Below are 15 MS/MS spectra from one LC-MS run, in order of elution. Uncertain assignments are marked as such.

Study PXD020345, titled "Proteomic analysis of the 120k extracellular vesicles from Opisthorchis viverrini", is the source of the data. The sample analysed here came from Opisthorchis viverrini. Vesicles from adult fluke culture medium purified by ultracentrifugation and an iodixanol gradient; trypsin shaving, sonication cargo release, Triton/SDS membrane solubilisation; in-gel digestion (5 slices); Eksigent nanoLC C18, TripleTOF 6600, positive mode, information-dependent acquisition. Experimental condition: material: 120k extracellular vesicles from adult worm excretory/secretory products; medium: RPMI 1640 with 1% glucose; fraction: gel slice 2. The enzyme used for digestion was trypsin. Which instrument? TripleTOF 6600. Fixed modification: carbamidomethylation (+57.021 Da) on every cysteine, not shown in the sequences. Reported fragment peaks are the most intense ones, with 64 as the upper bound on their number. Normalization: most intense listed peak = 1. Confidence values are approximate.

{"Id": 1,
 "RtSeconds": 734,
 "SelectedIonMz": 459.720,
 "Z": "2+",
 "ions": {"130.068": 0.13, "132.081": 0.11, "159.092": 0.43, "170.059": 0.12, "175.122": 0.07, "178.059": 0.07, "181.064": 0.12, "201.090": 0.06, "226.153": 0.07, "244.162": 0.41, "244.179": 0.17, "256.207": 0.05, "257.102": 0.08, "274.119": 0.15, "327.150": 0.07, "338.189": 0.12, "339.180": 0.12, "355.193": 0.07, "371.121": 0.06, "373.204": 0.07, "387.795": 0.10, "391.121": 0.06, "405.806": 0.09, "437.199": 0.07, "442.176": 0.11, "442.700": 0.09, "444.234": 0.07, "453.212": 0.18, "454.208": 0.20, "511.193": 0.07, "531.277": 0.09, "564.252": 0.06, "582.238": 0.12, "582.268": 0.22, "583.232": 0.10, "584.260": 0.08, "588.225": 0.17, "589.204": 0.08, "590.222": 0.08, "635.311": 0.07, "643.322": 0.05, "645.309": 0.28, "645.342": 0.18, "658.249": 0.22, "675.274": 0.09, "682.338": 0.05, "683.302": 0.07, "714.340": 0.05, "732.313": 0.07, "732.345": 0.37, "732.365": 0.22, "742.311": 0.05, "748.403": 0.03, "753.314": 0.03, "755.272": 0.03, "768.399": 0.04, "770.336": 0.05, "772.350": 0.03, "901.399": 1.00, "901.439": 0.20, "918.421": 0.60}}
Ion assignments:
ion	m/z
immonium W	159.092
y2-18	226.153
y2	244.162
b2	274.119
y3-18	355.193
y3	373.204
y4	444.234
y5	531.277
y6	645.309
b6-17	658.249
b6	675.274
y7-18	714.340
y7	732.345
precursor	918.421
Proposed peptide: WSNSAEPK
Est. probability: 95%
Next best: none in contention
Calculated monoisotopic mass: 917.4243 Da | Observed mass: 917.425 Da

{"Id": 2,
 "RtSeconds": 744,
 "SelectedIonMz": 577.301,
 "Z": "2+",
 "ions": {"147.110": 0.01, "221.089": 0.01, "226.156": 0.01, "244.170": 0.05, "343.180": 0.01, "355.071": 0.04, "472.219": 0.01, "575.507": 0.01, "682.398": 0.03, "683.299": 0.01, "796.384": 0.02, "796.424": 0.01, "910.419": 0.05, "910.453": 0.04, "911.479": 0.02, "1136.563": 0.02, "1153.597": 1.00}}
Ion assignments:
ion	m/z
y1	147.110
y2-18	226.156
y2	244.170
b3	343.180
b4	472.219
y6	682.398
b6	683.299
b7	796.384
b8	910.453
Proposed peptide: ARDEPNLNPK
Est. probability: 90%
Next best: none in contention
Calculated monoisotopic mass: 1152.5887 Da | Observed mass: 1152.587 Da

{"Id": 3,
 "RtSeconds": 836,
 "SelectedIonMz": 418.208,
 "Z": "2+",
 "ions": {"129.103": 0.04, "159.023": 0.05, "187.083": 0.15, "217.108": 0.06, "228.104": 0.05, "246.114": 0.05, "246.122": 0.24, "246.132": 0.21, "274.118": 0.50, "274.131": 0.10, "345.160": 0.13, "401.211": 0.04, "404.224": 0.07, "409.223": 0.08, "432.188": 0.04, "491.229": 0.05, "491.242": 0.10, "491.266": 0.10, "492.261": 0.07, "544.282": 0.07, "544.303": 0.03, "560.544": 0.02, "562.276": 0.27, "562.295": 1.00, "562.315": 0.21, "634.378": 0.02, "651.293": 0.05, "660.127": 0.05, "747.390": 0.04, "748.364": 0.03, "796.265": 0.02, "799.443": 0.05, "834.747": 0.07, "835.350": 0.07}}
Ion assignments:
ion	m/z
a2	246.122
y5^2	246.132
b2	274.118
b3	345.160
y4	404.224
b4	432.188
y5	491.266
y6-18	544.282
y6	562.295
y7	748.364
Proposed peptide: SWASSAAR
Est. probability: 90%
Next best: none in contention
Calculated monoisotopic mass: 834.3984 Da | Observed mass: 834.401 Da

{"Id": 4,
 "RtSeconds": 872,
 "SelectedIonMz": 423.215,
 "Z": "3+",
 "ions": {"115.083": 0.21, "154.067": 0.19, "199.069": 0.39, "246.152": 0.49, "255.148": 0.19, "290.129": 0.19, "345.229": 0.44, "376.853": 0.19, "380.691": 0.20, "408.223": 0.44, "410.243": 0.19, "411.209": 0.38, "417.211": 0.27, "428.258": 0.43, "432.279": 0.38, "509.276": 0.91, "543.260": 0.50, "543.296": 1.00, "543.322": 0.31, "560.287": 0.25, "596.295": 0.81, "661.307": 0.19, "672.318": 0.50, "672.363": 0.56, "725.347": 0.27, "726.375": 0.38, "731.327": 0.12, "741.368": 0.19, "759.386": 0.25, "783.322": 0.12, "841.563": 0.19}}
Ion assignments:
ion	m/z
y3	408.223
b4-18	410.243
precursor-18^3	417.211
b4	428.258
y4	509.276
b5	543.296
y5	596.295
b6	672.318
y6	725.347
Proposed peptide: RLGTDESTFNK
Est. probability: 98%
Next best: none in contention
Calculated monoisotopic mass: 1266.6204 Da | Observed mass: 1266.623 Da

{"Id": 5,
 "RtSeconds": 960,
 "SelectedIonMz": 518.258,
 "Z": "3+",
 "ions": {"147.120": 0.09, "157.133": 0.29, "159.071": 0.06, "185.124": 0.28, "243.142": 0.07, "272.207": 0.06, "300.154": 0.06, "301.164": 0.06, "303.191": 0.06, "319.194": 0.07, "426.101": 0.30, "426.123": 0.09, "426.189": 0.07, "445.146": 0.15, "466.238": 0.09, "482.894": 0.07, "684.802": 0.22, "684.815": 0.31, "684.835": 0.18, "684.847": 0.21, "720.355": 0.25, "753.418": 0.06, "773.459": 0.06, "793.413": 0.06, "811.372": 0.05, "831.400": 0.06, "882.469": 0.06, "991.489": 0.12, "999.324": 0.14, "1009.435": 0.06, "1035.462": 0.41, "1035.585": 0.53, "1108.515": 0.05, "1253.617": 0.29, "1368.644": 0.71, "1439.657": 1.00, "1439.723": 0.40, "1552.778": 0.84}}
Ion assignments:
ion	m/z
a2	157.133
b3	300.154
y12^2	684.815
y13^2	720.355
y11	1253.617
y12	1368.644
y13	1439.657
Proposed peptide: LADEELAHQEGVNK
Est. probability: 60%
Next best: none in contention
Observed mass: 1551.752 Da

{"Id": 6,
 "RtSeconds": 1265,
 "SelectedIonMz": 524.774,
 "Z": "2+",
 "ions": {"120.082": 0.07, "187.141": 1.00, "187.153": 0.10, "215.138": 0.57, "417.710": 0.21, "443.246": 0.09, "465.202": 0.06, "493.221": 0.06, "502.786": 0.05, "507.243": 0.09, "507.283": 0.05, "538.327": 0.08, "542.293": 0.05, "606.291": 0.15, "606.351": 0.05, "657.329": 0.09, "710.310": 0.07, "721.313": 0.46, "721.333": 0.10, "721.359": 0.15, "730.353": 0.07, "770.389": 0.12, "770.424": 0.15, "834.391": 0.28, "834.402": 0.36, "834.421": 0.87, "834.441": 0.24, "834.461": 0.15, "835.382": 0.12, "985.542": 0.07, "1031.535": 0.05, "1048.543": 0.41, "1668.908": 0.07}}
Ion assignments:
ion	m/z
a2	187.141
b2	215.138
y7^2	417.710
b4	443.246
y4	493.221
b5-18	538.327
y5	606.291
y6-64	657.329
y6	721.333
y7	834.421
precursor	1048.543
Proposed peptide: TIIDIM[+15.9949]GNR
Est. probability: 95%
Next best: none in contention
Calculated monoisotopic mass: 1047.5383 Da | Observed mass: 1047.533 Da

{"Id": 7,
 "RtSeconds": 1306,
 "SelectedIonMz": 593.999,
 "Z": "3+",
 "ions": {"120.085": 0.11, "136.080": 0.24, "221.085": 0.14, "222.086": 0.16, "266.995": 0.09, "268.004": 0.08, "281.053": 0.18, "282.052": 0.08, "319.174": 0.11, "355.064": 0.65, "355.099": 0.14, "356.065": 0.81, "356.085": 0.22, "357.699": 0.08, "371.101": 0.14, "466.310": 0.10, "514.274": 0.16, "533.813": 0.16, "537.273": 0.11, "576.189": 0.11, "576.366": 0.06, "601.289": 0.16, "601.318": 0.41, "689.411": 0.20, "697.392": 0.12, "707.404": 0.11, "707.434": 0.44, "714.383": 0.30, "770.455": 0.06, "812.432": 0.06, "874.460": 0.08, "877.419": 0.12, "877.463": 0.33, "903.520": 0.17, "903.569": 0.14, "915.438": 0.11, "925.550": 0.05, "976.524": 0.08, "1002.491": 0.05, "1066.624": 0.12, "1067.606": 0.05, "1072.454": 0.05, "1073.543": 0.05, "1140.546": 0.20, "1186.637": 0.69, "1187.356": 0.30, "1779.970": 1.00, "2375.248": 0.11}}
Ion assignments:
ion	m/z
y6^2	357.699
b4	466.310
y4	514.274
b10^2	533.813
b7-18	689.411
y6	714.383
y15^2	812.432
y7	877.463
y8	976.524
b10	1066.624
Proposed peptide: RPLVPGSPVYLSTTHR
Est. probability: 90%
Next best: none in contention
Calculated monoisotopic mass: 1778.9792 Da | Observed mass: 1778.975 Da

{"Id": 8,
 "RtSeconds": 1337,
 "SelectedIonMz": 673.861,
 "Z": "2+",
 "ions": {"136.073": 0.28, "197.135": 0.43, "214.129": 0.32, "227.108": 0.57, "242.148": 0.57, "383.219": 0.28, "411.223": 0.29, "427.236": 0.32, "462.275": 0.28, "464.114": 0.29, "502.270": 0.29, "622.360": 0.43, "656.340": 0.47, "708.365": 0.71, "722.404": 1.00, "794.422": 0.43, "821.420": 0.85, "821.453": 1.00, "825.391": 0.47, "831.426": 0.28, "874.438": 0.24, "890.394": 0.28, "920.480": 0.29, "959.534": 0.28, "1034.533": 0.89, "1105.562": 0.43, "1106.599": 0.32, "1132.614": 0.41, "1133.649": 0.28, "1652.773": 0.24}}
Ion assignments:
ion	m/z
immonium Y	136.073
b3	242.148
y7^2	411.223
b5	427.236
b7-17	622.360
y7	821.420
y8	920.480
y9	1034.533
y10	1105.562
Proposed peptide: AAVANVIANANYR
Est. probability: 90%
Next best: none in contention
Calculated monoisotopic mass: 1345.7102 Da | Observed mass: 1345.707 Da

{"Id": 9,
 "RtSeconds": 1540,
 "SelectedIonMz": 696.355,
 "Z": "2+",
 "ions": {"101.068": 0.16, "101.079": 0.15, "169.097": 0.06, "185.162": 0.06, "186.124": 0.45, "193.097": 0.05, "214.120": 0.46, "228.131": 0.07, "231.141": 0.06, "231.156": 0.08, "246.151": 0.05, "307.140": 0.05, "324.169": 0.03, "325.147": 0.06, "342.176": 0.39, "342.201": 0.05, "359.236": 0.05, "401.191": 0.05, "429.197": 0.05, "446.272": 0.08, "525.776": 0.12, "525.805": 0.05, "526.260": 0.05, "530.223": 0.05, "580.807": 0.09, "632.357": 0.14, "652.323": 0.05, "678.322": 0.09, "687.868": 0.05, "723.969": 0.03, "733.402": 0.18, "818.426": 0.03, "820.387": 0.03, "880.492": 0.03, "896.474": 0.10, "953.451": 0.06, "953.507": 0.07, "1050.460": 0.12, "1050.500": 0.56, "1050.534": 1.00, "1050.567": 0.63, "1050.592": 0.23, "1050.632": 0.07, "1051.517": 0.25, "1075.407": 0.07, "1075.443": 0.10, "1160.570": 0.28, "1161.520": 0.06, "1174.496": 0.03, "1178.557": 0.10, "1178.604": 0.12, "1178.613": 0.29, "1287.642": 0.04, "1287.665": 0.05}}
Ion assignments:
ion	m/z
a2	186.124
b2	214.120
y2	246.151
b3-18	324.169
b3-17	325.147
b3	342.176
y3	359.236
y4	446.272
y9^2	525.776
y10-18^2	580.807
y5	632.357
y6	733.402
y7	896.474
y9	1050.534
y10-18	1160.570
y10	1178.604
Proposed peptide: NVQPGYTWSLAR
Est. probability: 99%
Next best: none in contention
Calculated monoisotopic mass: 1390.6993 Da | Observed mass: 1390.695 Da

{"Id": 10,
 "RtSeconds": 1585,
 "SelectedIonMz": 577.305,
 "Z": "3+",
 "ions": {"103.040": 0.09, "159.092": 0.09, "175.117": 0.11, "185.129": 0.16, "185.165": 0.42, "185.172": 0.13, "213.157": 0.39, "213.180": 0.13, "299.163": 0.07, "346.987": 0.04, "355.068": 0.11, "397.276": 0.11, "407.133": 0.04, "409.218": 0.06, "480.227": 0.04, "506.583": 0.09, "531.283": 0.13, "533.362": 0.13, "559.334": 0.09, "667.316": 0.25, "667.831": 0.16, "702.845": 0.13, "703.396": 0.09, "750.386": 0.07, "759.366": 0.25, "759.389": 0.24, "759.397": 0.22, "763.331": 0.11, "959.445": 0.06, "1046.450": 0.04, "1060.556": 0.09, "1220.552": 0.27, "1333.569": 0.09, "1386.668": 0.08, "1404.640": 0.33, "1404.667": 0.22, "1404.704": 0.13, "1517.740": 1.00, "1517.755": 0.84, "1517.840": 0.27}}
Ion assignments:
ion	m/z
y1	175.117
int LA	185.129
a2	185.165
b2	213.157
b4	397.276
y3	409.218
b10-18^2	531.283
y11^2	667.316
y12^2	702.845
y13-18^2	750.386
y13^2	759.389
y10	1220.552
y12-18	1386.668
y12	1404.667
y13	1517.755
Proposed peptide: LVLALCTGNHELYAR
Est. probability: 90%
Next best: none in contention
Calculated monoisotopic mass: 1728.8981 Da | Observed mass: 1728.893 Da

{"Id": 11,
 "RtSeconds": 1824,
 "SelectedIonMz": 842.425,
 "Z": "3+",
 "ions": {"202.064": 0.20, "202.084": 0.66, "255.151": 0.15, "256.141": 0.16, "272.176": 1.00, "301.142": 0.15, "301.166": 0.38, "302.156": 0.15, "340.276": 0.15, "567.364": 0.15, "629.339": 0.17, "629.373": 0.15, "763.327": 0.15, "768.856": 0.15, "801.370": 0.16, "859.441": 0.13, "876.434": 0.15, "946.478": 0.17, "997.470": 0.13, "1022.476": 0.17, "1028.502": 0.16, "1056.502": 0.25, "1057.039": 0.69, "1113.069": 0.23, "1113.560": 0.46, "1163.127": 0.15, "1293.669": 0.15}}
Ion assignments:
ion	m/z
b2	202.084
y2-17	255.151
y2	272.176
b8-17	859.441
b8	876.434
y16^2	946.478
y19^2	1113.069
y11	1293.669
Proposed peptide: SNVIGYELINEPVTGNFYKDPR
Est. probability: 90%
Next best: none in contention
Calculated monoisotopic mass: 2524.2598 Da | Observed mass: 2524.253 Da

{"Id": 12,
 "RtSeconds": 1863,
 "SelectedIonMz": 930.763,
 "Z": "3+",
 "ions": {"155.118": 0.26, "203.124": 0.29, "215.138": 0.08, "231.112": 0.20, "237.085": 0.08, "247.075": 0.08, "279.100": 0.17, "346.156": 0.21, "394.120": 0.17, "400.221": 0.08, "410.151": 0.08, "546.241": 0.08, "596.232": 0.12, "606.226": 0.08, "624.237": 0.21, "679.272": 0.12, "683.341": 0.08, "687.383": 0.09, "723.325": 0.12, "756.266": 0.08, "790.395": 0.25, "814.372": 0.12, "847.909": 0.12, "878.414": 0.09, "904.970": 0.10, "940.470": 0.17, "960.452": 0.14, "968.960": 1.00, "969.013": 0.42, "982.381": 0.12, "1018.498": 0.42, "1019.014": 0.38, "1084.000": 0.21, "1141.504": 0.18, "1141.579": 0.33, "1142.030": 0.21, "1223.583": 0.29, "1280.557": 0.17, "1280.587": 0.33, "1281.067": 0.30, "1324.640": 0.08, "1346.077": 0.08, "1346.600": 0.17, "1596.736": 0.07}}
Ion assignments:
ion	m/z
a2	203.124
b2	231.112
int DYD	394.120
a5	596.232
b5-18	606.226
b5	624.237
y11^2	683.341
y5	687.383
y13^2	790.395
y14^2	847.909
y16^2	940.470
y17-17^2	960.452
y17^2	968.960
b9	982.381
y18^2	1018.498
y19^2	1084.000
y22^2	1280.587
y23^2	1346.077
Proposed peptide: VMDYDMVGANDTIGETYIDLENRR
Est. probability: 90%
Next best: none in contention
Calculated monoisotopic mass: 2789.2636 Da | Observed mass: 2789.267 Da

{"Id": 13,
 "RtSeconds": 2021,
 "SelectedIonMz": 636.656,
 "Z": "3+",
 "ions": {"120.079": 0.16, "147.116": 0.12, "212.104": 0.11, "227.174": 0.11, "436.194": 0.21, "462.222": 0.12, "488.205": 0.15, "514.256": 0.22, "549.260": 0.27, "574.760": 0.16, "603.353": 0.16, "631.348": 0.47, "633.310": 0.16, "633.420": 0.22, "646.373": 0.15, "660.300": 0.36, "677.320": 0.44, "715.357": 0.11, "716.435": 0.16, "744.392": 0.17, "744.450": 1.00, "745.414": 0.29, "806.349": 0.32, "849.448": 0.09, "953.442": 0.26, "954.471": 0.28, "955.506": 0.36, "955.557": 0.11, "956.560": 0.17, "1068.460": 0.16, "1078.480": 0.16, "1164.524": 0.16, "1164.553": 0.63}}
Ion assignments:
ion	m/z
immonium F	120.079
y1	147.116
y3	436.194
y4	549.260
b6	631.348
y5-17	660.300
y5	677.320
y7	953.442
b9	955.506
y9	1164.524
Proposed peptide: VPYLSALPNFEQICEK
Est. probability: 90%
Next best: none in contention
Calculated monoisotopic mass: 1906.9499 Da | Observed mass: 1906.946 Da

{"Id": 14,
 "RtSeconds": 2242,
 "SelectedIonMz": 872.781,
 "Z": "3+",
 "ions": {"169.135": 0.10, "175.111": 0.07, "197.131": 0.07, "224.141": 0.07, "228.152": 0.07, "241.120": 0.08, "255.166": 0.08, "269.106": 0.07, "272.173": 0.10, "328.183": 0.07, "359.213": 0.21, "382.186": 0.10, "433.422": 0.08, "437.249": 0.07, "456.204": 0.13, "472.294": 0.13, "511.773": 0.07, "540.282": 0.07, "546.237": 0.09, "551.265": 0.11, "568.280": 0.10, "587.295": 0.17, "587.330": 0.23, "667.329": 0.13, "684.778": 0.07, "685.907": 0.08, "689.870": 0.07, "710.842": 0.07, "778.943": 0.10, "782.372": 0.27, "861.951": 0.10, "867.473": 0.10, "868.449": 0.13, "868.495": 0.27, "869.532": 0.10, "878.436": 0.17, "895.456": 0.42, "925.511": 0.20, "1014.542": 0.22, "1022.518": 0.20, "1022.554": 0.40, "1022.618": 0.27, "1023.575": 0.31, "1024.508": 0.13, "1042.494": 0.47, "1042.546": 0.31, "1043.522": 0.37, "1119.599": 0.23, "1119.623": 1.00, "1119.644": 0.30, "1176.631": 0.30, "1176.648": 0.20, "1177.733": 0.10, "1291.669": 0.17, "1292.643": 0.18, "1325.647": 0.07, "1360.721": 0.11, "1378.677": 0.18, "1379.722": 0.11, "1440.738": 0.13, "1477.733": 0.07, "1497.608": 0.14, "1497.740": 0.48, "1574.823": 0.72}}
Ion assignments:
ion	m/z
int PV-28	169.135
int PV	197.131
int HM	269.106
y2	272.173
b3	382.186
y4	472.294
b4	568.280
b5	667.329
b6	782.372
y8	868.495
b7	895.456
y9	925.511
y10	1022.554
b8-18	1024.508
y11	1119.623
y12	1176.631
y13	1291.669
b11	1325.647
y14	1378.677
b13	1497.740
y16	1574.823
Proposed peptide: LHMWVDLFPVSDGPPGPAIDISPR
Est. probability: 99%
Next best: none in contention
Calculated monoisotopic mass: 2615.3206 Da | Observed mass: 2615.321 Da

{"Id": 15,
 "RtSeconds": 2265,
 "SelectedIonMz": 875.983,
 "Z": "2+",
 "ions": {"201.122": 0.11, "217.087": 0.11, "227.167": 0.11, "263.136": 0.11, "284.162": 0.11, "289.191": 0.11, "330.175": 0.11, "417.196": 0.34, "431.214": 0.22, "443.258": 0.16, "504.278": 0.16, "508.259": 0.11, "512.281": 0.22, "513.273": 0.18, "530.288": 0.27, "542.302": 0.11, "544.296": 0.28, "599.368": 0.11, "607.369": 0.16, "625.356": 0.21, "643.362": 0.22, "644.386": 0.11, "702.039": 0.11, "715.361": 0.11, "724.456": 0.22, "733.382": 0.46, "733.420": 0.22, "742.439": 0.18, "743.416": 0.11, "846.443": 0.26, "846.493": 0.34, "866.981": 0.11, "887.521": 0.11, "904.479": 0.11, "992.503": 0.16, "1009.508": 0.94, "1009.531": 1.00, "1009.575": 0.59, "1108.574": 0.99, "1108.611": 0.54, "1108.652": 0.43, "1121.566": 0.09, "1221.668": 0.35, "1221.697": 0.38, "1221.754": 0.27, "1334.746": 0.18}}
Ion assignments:
ion	m/z
b2	201.122
b3-18	284.162
b4	417.196
int TTDL	431.214
y4	504.278
b5-18	512.281
b5	530.288
b6-18	625.356
b6	643.362
y6-18	715.361
y6	733.382
b7	742.439
precursor-18^2	866.981
y8-17	992.503
y8	1009.531
y9	1108.611
y10	1221.697
y11	1334.746
Proposed peptide: VTTDLLVYLQTDLTR
Est. probability: 99%
Next best: none in contention
Calculated monoisotopic mass: 1749.9513 Da | Observed mass: 1749.951 Da